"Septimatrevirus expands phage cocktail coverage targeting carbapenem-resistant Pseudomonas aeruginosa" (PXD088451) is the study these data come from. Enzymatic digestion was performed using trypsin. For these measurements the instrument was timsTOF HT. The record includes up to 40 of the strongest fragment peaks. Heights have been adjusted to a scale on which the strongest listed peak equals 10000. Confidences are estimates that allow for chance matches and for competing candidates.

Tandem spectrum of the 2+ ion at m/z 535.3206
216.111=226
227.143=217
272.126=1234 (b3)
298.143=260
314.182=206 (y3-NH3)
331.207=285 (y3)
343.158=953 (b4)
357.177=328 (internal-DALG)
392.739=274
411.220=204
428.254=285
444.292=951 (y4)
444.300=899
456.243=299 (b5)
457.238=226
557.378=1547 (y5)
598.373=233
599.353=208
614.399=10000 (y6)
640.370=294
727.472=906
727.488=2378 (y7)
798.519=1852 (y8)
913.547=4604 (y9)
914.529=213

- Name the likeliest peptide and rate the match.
  GVDALGLLGVR
Assignment confidence: secure, 99%

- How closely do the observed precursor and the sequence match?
  The calculated value is m/z 535.3218, and the resulting error is -2.3 ppm.

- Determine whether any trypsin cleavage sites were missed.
  Zero missed sites.